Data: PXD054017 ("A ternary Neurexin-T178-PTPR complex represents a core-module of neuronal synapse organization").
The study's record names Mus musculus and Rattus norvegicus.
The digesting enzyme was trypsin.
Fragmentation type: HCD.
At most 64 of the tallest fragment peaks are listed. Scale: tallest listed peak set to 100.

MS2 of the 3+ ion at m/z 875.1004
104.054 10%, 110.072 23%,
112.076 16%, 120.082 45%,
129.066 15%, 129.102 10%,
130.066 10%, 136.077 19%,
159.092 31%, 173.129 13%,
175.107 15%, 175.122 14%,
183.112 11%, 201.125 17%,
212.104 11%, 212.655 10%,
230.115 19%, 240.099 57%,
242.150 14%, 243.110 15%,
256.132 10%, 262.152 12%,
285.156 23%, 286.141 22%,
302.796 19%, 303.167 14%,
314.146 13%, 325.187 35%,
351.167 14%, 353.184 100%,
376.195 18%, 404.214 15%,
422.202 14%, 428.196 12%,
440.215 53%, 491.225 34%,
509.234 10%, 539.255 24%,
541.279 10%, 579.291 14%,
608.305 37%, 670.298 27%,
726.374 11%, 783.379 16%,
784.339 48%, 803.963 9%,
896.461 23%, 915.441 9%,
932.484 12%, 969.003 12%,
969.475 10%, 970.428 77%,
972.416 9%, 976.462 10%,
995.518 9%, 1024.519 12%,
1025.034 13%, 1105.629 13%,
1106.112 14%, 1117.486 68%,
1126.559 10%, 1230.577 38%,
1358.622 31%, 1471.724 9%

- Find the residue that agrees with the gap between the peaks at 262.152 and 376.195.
  The separation is 114.043, consistent with asparagine (N) at residue mass 114.043.

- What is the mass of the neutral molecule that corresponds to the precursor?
  By the relation M = (m/z − 1.00728) × 3, M is 2622.279 Da.

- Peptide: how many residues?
  22 residues.

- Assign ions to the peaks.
  175.122 → y1
262.152 → y2
376.195 → y3
539.255 → y4
670.298 → y5
784.339 → y6
970.428 → y7
1117.486 → y8
1230.577 → y9
1358.622 → y10
1471.724 → y11
240.099 → b2
353.184 → b3
440.215 → b4
422.202 → b4-18
509.234 → b5-18
608.305 → b6-18
212.104 → a2
325.187 → a3
173.129 → int IS-28
183.112 → int IS-18
201.125 → int IS
242.150 → int QI
243.110 → int NQ
314.146 → int NQA
104.054 → Imm-M
120.082 → Imm-F
136.077 → Imm-Y
159.092 → Imm-W

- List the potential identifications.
  #1 [-17.0265]-QQISSVVNQANLQLFWNMYNSR: almost certain, 99%

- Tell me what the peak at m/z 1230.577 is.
  m/z 1230.577 is assigned as y9, that is, the last 9 residues (LFWNMYNSR), charge 1+.

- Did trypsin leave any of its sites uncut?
  None.

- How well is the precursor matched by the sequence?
  Theoretical m/z = 875.0956, thus error = +5.5 ppm.